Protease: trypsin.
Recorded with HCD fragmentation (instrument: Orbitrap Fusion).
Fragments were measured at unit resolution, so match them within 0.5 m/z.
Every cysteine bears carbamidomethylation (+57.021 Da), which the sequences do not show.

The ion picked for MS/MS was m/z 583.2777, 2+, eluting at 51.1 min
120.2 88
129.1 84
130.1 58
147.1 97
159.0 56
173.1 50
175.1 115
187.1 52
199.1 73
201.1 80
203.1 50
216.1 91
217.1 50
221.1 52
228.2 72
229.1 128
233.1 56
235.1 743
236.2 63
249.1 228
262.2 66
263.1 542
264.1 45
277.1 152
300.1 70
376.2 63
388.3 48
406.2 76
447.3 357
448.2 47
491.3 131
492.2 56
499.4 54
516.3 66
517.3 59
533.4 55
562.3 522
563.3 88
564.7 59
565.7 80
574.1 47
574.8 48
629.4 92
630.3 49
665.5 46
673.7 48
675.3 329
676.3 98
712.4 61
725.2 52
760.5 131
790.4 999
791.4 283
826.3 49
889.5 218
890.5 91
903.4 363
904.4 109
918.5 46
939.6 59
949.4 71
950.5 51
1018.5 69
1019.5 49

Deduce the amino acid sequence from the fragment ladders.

Precursor record: m/z 583.2777 | charge 2+ | neutral mass 1164.541 Da.

The y series goes from the C-terminus, and its starting value is water plus a proton (19.018):
y1 175.1: +156.1 = R
y2 262.2: +87.1 = S
y4 447.3: +185.1 = possibly A + N, or G + K/Q (order not shown)
y5 562.3: +115.0 = D
y6 675.3: +113.0 = L/I
y7 790.4: +115.1 = D
y8 903.4: +113.0 = L/I
Final y -> MH+: 262.1 = possibly D + F, or D + M(+15.99), or M + M, or V + Y (order not shown)

b series read N-terminus first; origin at a proton (1.007):
b2 263.1: +262.1 = possibly D + F, or D + M(+15.99), or M + M, or V + Y (order not shown)
b3 376.2: +113.1 = L/I
b4 491.3: +115.1 = D

What the steps support is [262.1]LDLD[185.1]SR; they leave the rest open. Any L could be I.

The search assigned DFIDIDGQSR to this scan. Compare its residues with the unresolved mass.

262.1 Da is DF, whose residues add up to 262.095.
185.1 Da is GQ, whose residues add up to 185.080.
Its calculated mass is 1164.541 Da, and the precursor gives 1164.541.

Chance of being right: 99%
Peak labels:
- 175.1: y1
- 262.2: y2
- 447.3: y4
- 562.3: y5
- 675.3: y6
- 790.4: y7
- 903.4: y8
- 263.1: b2
- 376.2: b3
- 491.3: b4
- 235.1: a2
- 120.2: imm(F)
- 448.2: y4 13C
- 492.2: b4 13C
- 563.3: y5 13C
- 676.3: y6 13C
- 791.4: y7 13C